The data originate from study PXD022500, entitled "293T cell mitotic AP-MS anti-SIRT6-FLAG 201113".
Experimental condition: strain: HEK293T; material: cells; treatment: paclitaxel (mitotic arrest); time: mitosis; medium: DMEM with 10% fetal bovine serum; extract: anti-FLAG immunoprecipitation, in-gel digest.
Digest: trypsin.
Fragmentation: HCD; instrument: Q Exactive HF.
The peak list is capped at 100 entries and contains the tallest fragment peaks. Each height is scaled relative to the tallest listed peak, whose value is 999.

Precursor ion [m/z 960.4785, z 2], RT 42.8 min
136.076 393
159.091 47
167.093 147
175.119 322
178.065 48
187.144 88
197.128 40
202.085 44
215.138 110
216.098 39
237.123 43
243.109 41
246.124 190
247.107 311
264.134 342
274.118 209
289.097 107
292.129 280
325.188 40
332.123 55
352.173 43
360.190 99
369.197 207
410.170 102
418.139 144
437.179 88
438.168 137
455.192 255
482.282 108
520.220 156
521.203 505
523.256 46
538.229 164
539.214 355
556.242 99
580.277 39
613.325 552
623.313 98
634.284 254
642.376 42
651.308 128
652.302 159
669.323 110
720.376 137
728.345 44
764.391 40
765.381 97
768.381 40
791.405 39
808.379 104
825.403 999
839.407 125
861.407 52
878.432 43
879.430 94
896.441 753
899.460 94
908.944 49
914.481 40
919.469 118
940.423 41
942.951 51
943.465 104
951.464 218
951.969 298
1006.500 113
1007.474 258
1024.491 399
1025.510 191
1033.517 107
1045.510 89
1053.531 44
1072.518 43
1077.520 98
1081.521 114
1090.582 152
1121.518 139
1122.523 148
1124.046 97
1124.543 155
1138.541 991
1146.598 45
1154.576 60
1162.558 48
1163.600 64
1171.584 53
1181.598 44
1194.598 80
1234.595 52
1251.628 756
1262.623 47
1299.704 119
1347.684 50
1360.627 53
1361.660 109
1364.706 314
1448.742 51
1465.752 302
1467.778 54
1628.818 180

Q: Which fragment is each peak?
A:
mz,ion
136.076,immonium Y
175.119,y1
187.144,internal-TL-CO
197.128,internal-TL-H2O
215.138,internal-TL
243.109,internal-NQ
264.134,a2
274.118,b2-H2O
292.129,b2
352.173,y2-NH3
369.197,y2
437.179,b3-H2O
438.168,b3-NH3
455.192,b3
482.282,y3
538.229,b4-H2O
539.214,b4-NH3
556.242,b4
613.325,y4
651.308,b5-H2O
652.302,b5-NH3
669.323,b5
728.345,y5
764.391,b6-H2O
765.381,b6-NH3
808.379,y6-NH3
825.403,y6
878.432,b7-H2O
879.430,b7-NH3
896.441,b7
951.464,parent-H2O^2
951.969,parent-NH3^2
1006.500,b8-H2O
1007.474,b8-NH3
1121.518,y9-NH3
1122.523,y9-NH3 iso1
1138.541,y9
1234.595,y10-NH3
1251.628,y10
1347.684,y11-NH3
1364.706,y11
1448.742,y12-NH3
1465.752,y12
1628.818,y13

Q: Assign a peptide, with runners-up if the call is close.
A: QYYTLLNQAPDMLH(cam)R
Match confidence: 90%

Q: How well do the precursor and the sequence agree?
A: theoretical_mz=960.4753; error=+3.4 ppm.

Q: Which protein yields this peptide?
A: Ras GTPase-activating protein-binding protein 1 (G3BP1, Q13283), residues 18 to 32.

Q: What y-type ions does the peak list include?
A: y1, y2, y3, y4, y5, y6, y9, y10, y11, y12 and y13.

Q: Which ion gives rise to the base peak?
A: The ion y6 gives the peak at m/z 825.403; it corresponds to the last 6 residues (PDMLHR), charge 1+.